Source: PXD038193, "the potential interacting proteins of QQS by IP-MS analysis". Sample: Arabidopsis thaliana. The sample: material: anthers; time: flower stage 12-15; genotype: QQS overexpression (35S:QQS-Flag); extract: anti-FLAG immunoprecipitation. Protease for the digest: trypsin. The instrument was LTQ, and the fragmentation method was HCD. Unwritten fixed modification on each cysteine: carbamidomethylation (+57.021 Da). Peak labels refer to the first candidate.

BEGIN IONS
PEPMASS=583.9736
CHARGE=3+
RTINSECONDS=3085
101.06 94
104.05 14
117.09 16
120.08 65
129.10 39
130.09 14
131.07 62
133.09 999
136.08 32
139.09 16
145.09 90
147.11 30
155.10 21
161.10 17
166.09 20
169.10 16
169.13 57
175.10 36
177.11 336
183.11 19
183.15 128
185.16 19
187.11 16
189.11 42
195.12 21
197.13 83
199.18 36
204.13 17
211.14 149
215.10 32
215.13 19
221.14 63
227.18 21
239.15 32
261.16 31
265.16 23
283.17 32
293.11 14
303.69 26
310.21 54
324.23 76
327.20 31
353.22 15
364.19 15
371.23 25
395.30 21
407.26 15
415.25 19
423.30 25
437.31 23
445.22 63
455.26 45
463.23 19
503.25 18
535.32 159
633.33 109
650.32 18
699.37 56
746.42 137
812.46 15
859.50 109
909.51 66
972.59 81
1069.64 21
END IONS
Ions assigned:
147.11  y1
407.26  y3
204.13  y3 2+
699.37  y5
812.46  y6
909.51  y7
455.26  y7 2+
633.33  y11 2+
215.10  b2
129.10  y1-H2O
130.09  y1-NH3
187.11  a2
120.08  imm. F
136.08  imm. Y
Plausible peptides:
1. VDVNGPSTAPIYEFLK (confidence 90%)
Chemical formula: C81H124N18O25; Error: +0.3 ppm; Bond coverage: 7 of 15; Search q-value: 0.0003; Order not fixed by the main ion series: V1-D2, V3-G5, P6-A9, Y12-E13, F14-L15